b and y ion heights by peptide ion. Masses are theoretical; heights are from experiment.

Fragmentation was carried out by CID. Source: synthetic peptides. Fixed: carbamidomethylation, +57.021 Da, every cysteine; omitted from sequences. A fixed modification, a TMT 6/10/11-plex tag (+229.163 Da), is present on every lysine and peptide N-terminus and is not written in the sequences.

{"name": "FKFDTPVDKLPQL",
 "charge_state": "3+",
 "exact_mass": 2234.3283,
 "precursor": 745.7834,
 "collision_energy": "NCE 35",
 "msms": [[357.213,7.0,"y3"],[367.752,2.0,"b2++"],[377.239,2.0,"b1"],[441.286,2.0,"b3++"],[470.297,1.0,"y4"],[471.795,4.0,"y6++"],[498.800,100.0,"b4++"],[549.323,11.0,"b5++"],[569.855,3.0,"y8++"],[597.850,2.0,"b6++"],[620.379,1.0,"y9++"],[647.384,8.0,"b7++"],[677.893,1.0,"y10++"],[704.897,26.0,"b8++"],[734.497,2.0,"b2"],[827.555,19.0,"y5"],[883.526,24.0,"b9++"],[930.056,2.0,"y12++"],[940.068,25.0,"b10++"],[942.582,7.0,"y6"],[996.592,6.0,"b4"],[1041.651,12.0,"y7"],[1097.640,4.0,"b5"],[1138.703,8.0,"y8"],[1239.751,23.0,"y9"],[1408.788,3.0,"b8"]]}

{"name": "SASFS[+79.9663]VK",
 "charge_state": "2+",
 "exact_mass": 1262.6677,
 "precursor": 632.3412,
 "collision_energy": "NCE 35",
 "msms": [[317.202,11.0,"b1"],[376.276,56.0,"y1"],[388.239,14.0,"b2"],[474.244,7.0,"y6++"],[475.344,100.0,"y2"],[622.340,24.0,"b4"],[642.343,5.0,"y3"],[789.338,8.0,"b5"],[876.443,7.0,"y5"],[888.407,5.0,"b6"],[947.480,4.0,"y6"]]}

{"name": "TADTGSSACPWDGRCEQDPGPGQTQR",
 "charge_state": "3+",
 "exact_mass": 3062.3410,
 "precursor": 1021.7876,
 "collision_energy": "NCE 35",
 "msms": [[517.282,5.0,"b3"],[793.360,9.0,"y14++"],[840.432,58.0,"y8"],[990.922,1.0,"b16++"],[1054.952,1.0,"b17++"],[1080.483,2.0,"b9"],[1112.465,100.0,"b18++"],[1274.040,5.0,"y23++"],[1478.642,9.0,"b12"]]}

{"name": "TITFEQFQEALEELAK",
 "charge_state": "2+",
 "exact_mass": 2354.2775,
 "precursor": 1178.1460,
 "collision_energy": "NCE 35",
 "msms": [[331.218,6.5,"b1"],[376.276,100.0,"y1"],[444.302,18.3,"b2"],[447.313,26.9,"y2"],[545.350,34.4,"b3"],[560.397,35.5,"y3"],[566.327,1.1,"y8++"],[630.356,3.2,"y9++"],[689.440,31.2,"y4"],[692.418,32.3,"b4"],[818.482,44.1,"y5"],[821.461,66.7,"b5"],[905.975,4.3,"y13++"],[931.566,38.7,"y6"],[949.519,82.8,"b6"],[956.499,18.3,"y14++"],[1002.603,64.5,"y7"],[1013.041,4.3,"y15++"],[1096.588,33.3,"b7"],[1131.646,37.6,"y8"],[1224.646,20.4,"b8"],[1259.704,25.8,"y9"],[1353.689,26.9,"b9"],[1406.773,37.6,"y10"],[1424.726,29.0,"b10"],[1534.831,14.0,"y11"],[1537.810,18.3,"b11"],[1663.874,18.3,"y12"],[1666.853,14.0,"b12"],[1795.895,14.0,"b13"],[1810.943,12.9,"y13"],[1908.979,7.5,"b14"],[1911.990,17.2,"y14"],[1980.016,10.8,"b15"]]}

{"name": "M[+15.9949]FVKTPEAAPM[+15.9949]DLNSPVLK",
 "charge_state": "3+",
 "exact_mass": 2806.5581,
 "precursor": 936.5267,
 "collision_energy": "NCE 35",
 "msms": [[376.276,15.0,"y1"],[489.360,10.0,"y2"],[541.328,5.0,"b5++"],[623.342,10.0,"b3"],[654.375,15.0,"b7++"],[679.881,35.0,"y10++"],[685.481,60.0,"y4"],[689.894,15.0,"b8++"],[725.412,100.0,"b9++"],[772.513,25.0,"y5"],[773.939,10.0,"b10++"],[815.440,5.0,"y13++"],[847.457,5.0,"b11++"],[863.966,5.0,"y14++"],[886.556,30.0,"y6"],[904.970,30.0,"b12++"],[961.512,10.0,"b13++"],[999.640,35.0,"y7"],[1018.534,20.0,"b14++"],[1062.049,25.0,"b15++"],[1081.648,5.0,"b5"],[1093.119,10.0,"y16++"],[1114.667,10.0,"y8"],[1216.652,15.0,"b18++"],[1307.743,5.0,"b7"],[1358.755,30.0,"y10"],[1378.781,5.0,"b8"],[1449.818,30.0,"b9"],[1500.829,5.0,"y12"]]}